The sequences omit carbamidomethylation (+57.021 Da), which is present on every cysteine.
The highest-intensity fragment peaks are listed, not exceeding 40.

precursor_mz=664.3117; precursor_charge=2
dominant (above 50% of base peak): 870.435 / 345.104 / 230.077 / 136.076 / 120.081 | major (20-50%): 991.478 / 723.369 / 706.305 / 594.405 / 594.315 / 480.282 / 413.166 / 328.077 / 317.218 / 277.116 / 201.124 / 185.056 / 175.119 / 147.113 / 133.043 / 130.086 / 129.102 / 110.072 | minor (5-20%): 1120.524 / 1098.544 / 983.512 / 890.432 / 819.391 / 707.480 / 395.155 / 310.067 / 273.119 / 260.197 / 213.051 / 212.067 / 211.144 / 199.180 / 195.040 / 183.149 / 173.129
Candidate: DNDLFENYGLK
Estimated probability: 0.99
Modified residues: none; Elemental formula: C59H86N14O21; Calculated mass: 1326.6092 Da; Matched intensity: 62%; Bonds covered: 8 of 10; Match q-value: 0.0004; Precursor neutral mass: 1326.609 Da; Order not fixed by the main ion series: D1-N2, E6-N7
Peaks accounted for: 120.081 [imm F], 129.102 [y1-18], 130.086 [y1-17], 136.076 [imm Y], 147.113 [y1], 212.067 [b2-18], 213.051 [b2-17], 230.077 [b2], 260.197 [y2], 277.116 [int. FE], 317.218 [y3], 328.077 [b3-17], 345.104 [b3], 480.282 [y4], 723.369 [y6], 870.435 [y7], 983.512 [y8], 1098.544 [y9]

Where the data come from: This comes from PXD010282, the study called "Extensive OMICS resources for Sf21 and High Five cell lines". Species in the dataset: Spodoptera frugiperda and Trichoplusia ni. The sample: strain: Sf21; material: cells; extract: tryptic peptides, high pH reversed-phase prefractionated; method: MaxQuant Andromeda peak list, HCD FTMS. The protein sample was treated with trypsin for digestion. Fragment m/z values are singly charged equivalents where a charge could be assigned, and as recorded otherwise.